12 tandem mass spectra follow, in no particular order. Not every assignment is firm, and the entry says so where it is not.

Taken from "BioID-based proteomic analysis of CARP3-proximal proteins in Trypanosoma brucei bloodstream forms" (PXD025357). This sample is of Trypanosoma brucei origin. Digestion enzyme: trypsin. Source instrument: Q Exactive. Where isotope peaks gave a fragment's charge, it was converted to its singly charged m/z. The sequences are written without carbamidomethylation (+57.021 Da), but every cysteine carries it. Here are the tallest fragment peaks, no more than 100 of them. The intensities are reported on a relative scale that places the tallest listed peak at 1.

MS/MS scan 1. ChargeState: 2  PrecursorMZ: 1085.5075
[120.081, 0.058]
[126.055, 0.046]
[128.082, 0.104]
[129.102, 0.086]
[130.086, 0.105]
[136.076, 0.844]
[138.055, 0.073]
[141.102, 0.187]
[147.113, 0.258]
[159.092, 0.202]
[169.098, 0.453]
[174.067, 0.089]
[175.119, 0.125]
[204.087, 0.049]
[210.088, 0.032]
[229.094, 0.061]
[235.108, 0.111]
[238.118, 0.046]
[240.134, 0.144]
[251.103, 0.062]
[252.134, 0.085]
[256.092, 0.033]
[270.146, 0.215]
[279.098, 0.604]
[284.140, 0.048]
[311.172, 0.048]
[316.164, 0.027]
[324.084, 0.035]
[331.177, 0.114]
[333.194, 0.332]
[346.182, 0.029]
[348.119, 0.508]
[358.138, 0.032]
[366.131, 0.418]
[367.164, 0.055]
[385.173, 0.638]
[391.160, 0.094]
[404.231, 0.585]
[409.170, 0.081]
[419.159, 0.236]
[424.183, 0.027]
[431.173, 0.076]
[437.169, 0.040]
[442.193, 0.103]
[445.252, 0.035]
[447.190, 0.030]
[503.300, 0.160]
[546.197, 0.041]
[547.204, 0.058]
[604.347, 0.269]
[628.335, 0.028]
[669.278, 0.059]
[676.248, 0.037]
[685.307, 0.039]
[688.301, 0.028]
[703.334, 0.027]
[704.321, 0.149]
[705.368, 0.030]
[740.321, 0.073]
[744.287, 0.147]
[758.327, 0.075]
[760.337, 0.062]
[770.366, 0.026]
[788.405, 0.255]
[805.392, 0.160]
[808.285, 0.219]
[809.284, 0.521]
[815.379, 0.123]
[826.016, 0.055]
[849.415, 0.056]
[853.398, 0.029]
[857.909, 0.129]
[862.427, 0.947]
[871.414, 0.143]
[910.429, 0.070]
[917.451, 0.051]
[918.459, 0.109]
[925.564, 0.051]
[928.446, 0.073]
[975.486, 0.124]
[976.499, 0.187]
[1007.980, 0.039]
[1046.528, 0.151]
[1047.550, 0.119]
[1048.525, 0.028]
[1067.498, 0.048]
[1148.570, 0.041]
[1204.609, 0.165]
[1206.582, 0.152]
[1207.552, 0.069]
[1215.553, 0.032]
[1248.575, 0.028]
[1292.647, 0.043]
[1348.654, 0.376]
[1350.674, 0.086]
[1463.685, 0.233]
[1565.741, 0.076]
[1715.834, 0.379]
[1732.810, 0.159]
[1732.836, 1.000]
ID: no reliable match

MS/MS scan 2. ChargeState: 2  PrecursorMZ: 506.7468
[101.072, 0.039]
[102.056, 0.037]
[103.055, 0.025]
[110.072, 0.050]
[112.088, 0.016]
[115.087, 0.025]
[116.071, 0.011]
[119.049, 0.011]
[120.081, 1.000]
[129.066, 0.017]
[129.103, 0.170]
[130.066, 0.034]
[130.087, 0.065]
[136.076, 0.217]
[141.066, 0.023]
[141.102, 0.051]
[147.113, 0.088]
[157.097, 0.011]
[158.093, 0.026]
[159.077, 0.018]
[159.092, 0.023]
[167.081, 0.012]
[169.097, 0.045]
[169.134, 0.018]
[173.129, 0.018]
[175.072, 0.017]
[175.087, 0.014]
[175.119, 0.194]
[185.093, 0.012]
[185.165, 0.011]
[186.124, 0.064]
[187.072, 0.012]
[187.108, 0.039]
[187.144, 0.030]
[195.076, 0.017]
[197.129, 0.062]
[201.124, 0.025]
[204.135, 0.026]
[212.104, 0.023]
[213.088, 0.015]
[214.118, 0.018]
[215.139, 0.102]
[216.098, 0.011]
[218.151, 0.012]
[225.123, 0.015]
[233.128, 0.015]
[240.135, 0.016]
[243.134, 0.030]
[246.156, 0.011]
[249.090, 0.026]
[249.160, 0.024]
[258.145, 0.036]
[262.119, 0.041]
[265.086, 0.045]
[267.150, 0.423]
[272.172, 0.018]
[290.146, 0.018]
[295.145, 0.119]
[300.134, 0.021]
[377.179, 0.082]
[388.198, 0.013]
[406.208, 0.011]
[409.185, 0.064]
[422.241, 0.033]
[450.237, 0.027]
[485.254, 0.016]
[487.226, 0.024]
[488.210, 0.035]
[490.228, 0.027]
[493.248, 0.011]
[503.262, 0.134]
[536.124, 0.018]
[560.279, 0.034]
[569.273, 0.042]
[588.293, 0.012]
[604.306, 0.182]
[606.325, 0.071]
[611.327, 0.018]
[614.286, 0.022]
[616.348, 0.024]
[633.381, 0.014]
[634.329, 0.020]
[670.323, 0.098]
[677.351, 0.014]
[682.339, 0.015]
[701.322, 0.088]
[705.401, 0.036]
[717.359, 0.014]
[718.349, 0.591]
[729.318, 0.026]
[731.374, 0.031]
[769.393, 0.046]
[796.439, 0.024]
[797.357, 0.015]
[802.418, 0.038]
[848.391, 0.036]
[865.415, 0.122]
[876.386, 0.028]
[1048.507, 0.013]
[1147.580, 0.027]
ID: FFNVQSDR (95%)
Explained peaks: 101.072 = Q immonium; 112.088 = R-NH3 immonium; 120.081 = F immonium; 158.093 = y1-NH3; 175.119 = y1; 186.124 = internal-NV-CO; 214.118 = internal-NV; 216.098 = internal-QS; 262.119 = internal-FN; 267.150 = a2; 290.146 = y2; 295.145 = b2; 377.179 = y3; 409.185 = b3; 487.226 = y4-H2O; 488.210 = y4-NH3; 604.306 = y5; 701.322 = y6-NH3; 718.349 = y6; 848.391 = y7-NH3; 865.415 = y7

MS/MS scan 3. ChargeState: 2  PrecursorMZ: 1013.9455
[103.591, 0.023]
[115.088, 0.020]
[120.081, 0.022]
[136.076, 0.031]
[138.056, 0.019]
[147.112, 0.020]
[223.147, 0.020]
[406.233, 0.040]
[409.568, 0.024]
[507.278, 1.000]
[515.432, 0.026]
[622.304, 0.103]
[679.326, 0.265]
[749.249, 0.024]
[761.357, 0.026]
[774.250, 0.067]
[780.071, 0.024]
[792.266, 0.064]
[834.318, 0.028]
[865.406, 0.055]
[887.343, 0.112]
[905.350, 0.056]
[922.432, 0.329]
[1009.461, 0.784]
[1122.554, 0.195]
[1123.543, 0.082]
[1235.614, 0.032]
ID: CSECPASGLCPSAFREAK (40%) / CSECPASLGCPSAFREAK (5%)
Explained peaks, assuming the first: 120.081 = F immonium; 147.112 = y1; 774.250 = b7-H2O; 792.266 = b7; 1235.614 = y11

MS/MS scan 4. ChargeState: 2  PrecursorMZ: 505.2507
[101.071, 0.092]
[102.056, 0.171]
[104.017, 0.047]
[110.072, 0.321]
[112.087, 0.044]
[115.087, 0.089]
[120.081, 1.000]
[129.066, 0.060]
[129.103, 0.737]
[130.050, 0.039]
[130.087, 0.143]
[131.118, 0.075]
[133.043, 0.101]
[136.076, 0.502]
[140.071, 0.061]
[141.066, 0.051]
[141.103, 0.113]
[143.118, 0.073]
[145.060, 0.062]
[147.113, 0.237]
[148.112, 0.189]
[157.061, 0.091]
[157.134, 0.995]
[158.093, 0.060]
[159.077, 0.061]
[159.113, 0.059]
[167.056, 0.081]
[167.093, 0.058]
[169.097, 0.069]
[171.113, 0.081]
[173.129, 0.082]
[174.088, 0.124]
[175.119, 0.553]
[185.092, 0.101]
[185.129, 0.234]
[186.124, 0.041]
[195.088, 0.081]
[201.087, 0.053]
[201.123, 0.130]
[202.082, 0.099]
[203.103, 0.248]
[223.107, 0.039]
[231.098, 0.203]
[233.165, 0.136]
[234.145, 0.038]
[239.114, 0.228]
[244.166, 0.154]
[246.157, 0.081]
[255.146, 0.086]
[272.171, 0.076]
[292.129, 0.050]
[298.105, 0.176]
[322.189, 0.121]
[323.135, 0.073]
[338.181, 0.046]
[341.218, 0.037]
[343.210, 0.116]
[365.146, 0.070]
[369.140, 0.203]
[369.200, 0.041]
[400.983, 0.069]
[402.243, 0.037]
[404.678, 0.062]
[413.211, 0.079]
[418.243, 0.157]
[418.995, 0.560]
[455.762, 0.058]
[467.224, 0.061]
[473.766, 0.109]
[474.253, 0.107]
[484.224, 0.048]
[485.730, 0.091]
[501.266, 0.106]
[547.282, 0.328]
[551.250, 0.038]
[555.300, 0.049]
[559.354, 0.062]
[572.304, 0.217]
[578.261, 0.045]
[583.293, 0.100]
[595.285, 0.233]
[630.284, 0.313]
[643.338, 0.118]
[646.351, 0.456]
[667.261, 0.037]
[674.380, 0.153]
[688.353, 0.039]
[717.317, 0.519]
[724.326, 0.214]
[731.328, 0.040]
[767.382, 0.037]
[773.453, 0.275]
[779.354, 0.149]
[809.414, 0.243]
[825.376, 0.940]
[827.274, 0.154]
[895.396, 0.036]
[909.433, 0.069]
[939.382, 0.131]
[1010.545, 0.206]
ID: AITEQYER (80%)
Explained peaks: 101.071 = Q immonium; 102.056 = E immonium; 112.087 = R-NH3 immonium; 136.076 = Y immonium; 157.134 = a2; 158.093 = y1-NH3; 175.119 = y1; 185.129 = b2; 404.678 = y6-NH3 2+; 467.224 = y3; 578.261 = y4-NH3; 595.285 = y4; 724.326 = y5; 825.376 = y6

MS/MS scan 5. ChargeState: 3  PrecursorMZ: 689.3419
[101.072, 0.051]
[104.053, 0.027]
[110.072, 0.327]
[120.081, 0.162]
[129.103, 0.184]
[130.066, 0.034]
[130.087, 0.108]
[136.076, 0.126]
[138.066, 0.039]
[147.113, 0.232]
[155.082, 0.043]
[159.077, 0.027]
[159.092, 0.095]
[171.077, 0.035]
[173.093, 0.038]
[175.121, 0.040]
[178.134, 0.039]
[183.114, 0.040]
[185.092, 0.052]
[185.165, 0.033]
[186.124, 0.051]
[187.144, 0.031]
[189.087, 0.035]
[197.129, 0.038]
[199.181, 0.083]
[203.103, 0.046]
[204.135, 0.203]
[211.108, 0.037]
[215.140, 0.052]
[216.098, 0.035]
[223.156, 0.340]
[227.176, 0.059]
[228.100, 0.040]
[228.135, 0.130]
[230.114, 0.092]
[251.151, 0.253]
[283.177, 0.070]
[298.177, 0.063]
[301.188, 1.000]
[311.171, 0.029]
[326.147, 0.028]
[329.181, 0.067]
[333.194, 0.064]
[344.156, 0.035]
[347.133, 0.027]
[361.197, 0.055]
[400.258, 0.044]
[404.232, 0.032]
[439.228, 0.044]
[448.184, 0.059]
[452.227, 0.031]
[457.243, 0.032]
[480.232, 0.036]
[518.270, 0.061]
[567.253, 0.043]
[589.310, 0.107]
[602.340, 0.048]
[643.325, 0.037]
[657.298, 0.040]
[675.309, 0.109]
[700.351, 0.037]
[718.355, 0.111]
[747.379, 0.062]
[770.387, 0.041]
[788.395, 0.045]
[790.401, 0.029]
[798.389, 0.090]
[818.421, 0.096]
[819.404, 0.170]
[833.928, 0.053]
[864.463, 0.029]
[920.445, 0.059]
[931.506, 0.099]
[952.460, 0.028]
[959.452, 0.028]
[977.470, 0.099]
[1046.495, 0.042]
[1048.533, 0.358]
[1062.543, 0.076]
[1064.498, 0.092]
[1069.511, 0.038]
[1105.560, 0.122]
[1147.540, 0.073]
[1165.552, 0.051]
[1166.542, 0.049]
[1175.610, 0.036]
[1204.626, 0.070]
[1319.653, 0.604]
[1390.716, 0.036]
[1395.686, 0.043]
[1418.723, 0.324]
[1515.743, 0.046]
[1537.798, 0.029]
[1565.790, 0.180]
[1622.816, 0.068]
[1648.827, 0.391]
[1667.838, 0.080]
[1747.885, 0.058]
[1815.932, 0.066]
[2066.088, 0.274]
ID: unidentified

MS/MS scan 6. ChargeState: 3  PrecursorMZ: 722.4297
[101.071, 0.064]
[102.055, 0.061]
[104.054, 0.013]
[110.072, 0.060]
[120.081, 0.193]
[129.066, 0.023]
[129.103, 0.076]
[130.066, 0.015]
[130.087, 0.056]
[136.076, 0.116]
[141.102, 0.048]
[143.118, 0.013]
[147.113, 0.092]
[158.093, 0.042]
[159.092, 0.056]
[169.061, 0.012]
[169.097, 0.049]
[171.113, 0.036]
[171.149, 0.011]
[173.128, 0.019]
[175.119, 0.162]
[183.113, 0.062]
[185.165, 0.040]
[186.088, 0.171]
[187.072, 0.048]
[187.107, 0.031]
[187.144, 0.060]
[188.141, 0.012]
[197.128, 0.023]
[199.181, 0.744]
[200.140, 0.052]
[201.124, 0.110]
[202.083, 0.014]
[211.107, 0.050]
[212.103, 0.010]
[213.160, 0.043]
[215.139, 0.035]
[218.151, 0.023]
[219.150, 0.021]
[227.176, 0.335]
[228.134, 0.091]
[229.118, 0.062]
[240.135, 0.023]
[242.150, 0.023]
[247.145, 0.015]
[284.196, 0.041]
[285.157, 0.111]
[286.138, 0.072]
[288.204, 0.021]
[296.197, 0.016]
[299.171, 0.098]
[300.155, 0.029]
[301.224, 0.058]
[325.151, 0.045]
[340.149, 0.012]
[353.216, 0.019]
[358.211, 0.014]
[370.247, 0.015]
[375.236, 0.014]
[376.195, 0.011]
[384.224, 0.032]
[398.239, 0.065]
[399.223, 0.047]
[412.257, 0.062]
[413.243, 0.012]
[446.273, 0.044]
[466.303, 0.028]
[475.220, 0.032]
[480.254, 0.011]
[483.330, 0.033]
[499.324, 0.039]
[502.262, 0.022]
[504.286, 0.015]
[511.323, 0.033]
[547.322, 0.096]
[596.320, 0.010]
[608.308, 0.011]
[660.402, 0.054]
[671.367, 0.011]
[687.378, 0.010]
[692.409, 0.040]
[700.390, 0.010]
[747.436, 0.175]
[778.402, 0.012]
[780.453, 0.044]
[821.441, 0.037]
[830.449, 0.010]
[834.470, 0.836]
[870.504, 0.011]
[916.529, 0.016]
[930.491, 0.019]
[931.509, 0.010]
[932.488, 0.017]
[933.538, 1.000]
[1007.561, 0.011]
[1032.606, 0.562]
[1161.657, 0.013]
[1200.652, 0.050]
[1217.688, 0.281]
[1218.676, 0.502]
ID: unassigned

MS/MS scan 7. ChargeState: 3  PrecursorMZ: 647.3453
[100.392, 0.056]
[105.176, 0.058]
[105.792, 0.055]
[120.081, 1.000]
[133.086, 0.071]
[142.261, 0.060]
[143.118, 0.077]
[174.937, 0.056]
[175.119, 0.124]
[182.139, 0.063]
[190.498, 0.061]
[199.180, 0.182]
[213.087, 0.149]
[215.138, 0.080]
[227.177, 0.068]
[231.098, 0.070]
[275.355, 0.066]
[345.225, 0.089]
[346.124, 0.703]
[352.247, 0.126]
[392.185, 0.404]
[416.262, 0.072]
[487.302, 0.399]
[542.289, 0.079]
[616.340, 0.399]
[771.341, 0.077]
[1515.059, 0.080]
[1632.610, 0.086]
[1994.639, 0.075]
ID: not identified

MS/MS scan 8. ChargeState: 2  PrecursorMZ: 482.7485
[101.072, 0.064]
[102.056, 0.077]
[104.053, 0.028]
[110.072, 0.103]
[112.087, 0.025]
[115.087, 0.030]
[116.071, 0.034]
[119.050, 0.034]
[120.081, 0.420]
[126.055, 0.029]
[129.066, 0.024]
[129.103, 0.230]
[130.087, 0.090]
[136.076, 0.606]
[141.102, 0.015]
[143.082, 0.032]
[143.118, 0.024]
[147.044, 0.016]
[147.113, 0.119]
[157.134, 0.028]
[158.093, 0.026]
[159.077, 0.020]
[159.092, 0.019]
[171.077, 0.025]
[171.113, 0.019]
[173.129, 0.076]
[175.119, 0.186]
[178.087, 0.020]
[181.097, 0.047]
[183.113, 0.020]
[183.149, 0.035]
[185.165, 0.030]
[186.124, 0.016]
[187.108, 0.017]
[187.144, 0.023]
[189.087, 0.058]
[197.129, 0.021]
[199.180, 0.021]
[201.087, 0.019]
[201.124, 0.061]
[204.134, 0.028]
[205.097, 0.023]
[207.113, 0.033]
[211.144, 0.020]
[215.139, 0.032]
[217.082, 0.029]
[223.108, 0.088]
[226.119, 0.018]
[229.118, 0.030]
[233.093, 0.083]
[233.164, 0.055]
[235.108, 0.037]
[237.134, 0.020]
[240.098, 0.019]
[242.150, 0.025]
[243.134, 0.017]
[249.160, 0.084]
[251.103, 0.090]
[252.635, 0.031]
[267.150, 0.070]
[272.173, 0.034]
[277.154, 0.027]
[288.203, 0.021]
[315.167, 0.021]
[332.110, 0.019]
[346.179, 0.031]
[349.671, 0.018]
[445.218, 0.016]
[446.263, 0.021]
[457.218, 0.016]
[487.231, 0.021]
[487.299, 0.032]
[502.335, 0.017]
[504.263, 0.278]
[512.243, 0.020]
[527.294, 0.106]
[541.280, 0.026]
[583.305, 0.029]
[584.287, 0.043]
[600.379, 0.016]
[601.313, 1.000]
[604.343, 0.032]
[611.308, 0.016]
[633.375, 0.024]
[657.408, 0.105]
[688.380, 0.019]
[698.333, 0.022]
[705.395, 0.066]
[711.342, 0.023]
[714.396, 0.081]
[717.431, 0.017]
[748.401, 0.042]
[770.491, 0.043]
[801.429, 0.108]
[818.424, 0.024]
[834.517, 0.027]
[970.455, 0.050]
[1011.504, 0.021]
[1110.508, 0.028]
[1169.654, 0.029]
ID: YSLPPTMR (85%)
Explained peaks: 104.053 = M immonium; 112.087 = R-NH3 immonium; 136.076 = Y immonium; 158.093 = y1-NH3; 173.129 = internal-SL-CO; 175.119 = y1; 183.113 = internal-SL-H2O; 183.149 = internal-LP-CO; 201.124 = internal-SL; 211.144 = internal-LP; 223.108 = a2; 233.093 = b2-H2O; 251.103 = b2; 252.635 = y4 2+; 346.179 = b3-H2O; 487.231 = y4-NH3; 504.263 = y4; 583.305 = y5-H2O; 584.287 = y5-NH3; 601.313 = y5; 714.396 = y6; 801.429 = y7

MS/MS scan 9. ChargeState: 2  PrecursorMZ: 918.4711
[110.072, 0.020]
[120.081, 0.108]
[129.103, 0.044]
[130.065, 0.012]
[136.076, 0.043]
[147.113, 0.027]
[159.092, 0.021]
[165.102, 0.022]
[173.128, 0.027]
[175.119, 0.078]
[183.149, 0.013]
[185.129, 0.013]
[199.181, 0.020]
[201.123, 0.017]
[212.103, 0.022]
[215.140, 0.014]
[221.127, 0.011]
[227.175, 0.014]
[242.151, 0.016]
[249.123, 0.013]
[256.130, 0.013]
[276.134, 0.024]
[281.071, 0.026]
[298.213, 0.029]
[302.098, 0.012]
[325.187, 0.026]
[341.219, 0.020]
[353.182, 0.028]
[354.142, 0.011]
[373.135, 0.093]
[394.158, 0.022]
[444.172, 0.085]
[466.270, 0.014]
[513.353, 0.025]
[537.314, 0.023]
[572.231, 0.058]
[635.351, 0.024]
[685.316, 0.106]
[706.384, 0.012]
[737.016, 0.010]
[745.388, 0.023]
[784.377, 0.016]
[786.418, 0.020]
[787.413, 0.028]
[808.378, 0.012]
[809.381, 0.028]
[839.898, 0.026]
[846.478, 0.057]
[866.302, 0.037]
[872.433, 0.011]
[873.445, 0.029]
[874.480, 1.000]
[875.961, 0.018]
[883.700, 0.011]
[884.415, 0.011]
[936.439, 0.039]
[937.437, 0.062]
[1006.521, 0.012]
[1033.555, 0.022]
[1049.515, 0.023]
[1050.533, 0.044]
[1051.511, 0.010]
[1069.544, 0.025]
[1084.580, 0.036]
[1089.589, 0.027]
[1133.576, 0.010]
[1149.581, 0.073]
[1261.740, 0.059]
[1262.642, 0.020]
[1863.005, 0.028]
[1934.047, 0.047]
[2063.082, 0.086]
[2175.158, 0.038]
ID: none found

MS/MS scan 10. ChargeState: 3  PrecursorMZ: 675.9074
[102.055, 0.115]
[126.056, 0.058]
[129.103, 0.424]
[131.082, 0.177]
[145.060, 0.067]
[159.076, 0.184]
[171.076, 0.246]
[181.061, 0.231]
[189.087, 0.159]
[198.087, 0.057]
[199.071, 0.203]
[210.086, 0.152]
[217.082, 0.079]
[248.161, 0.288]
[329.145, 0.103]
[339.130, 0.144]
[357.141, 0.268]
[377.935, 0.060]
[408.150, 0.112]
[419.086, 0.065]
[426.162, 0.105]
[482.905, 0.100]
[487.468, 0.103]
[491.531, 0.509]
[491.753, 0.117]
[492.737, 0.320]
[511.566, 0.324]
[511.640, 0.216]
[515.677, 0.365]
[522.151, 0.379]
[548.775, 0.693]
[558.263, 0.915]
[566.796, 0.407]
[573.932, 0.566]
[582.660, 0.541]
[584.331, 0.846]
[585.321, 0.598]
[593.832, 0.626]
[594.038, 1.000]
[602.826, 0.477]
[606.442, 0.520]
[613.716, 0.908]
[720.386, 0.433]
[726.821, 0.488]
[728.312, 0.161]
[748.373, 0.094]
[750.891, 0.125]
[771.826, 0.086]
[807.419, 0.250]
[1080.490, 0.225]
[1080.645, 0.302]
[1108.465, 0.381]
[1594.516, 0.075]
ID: no confident match

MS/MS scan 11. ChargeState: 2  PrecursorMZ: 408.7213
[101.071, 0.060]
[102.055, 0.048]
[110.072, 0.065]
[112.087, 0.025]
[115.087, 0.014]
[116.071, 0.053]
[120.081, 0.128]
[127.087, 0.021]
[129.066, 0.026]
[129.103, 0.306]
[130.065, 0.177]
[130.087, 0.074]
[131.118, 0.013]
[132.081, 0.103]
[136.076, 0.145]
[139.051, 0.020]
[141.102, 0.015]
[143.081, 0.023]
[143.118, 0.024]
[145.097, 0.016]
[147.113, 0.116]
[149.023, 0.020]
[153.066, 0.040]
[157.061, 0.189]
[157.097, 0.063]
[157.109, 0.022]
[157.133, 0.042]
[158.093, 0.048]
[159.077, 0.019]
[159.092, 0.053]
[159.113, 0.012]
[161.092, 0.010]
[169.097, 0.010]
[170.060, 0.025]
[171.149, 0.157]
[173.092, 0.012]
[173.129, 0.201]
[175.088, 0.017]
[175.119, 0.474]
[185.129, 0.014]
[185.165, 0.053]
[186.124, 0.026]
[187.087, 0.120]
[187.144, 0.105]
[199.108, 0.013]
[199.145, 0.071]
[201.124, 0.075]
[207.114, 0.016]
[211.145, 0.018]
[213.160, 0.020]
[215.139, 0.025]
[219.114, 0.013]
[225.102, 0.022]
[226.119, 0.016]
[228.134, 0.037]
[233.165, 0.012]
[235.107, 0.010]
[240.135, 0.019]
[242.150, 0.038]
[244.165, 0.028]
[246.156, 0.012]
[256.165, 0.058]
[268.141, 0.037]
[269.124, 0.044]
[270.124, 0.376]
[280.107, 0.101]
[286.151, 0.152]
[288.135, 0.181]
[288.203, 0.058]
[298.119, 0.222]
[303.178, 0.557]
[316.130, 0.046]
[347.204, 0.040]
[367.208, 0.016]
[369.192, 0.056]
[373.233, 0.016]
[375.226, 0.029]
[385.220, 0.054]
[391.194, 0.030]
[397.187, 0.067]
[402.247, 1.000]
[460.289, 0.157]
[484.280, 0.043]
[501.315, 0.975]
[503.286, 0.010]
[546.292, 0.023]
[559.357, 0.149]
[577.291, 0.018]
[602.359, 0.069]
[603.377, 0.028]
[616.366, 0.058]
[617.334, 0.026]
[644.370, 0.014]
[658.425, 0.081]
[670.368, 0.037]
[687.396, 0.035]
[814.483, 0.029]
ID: ERVEGAR (85%)
Explained peaks: 102.055 = a1; 112.087 = R-NH3 immonium; 157.109 = y1-H2O; 158.093 = y1-NH3; 175.119 = y1; 246.156 = y2; 268.141 = b2-H2O; 269.124 = b2-NH3; 286.151 = b2; 303.178 = y3; 367.208 = b3-H2O; 385.220 = b3; 670.368 = y6-NH3; 687.396 = y6

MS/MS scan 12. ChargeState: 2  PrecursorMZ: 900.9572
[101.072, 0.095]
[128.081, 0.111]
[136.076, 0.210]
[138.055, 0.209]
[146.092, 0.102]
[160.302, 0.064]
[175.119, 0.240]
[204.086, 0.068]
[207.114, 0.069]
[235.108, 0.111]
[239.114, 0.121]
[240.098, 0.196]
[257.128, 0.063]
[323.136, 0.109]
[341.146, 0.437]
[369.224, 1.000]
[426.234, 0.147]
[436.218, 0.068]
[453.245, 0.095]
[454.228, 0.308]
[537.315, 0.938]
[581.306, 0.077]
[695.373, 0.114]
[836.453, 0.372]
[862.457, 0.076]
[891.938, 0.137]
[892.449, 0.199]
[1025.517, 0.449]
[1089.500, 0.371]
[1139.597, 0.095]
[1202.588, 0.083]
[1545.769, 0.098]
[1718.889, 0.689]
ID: QQTLQLYM[Oxidation]NQPAPPR (90%)
Explained peaks: 101.072 = a1; 136.076 = Y immonium; 175.119 = y1; 239.114 = b2-H2O; 240.098 = b2-NH3; 257.128 = b2; 341.146 = b3-NH3; 369.224 = y3; 453.245 = b4-H2O; 454.228 = b4-NH3; 537.315 = y5; 581.306 = b5-H2O; 695.373 = b6-NH3; 862.457 = y8-CH4SO; 891.938 = precursor-H2O 2+; 892.449 = precursor-NH3 2+; 1025.517 = y9-CH4SO; 1089.500 = y9; 1202.588 = y10